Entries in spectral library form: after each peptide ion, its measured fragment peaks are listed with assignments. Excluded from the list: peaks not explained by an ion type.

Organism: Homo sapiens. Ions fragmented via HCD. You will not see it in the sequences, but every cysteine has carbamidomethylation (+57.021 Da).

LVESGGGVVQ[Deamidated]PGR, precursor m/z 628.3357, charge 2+
102.055, 5 <imm(E)>
175.119, 6 <y1>
185.165, 100 <a2>
201.124, 19 <internal VE-CO>
213.160, 62 <b2>
229.119, 10 <internal VE>
312.168, 6 <y3-NH3>
329.193, 58 <y3>
342.202, 10 <b3>
441.209, 7 <y4-NH3>
458.236, 23 <y4>
557.305, 41 <y5>
656.374, 8 <y6>
713.395, 16 <y7>
770.417, 24 <y8>
827.438, 40 <y9>
914.470, 72 <y10>
1025.503, 12 <y11-H2O>
1043.513, 83 <y11>
1142.587, 5 <y12>
Reliability: 0.99

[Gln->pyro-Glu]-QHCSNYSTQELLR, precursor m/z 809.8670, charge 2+
175.119, 29 <y1>
221.103, 48 <a2>
249.098, 100 <b2>
288.202, 14 <y2>
381.133, 27 <a3>
401.286, 16 <y3>
409.128, 63 <b3>
496.160, 22 <b4>
530.331, 13 <y4>
592.192, 16 <b5-H2O>
610.202, 38 <b5>
658.386, 22 <y5>
745.272, 11 <a6>
759.441, 33 <y6>
773.262, 39 <b6>
800.858, 18 <precursor-H2O^2>
801.352, 38 <precursor-NH3^2>
842.280, 11 <b7-H2O>
846.466, 96 <y7>
1009.531, 56 <y8>
1106.545, 10 <y9-NH3>
1123.571, 46 <y9>
1193.588, 13 <y10-NH3>
1210.604, 78 <y10>
1353.611, 10 <y11-NH3>
1370.640, 49 <y11>
Reliability: 0.99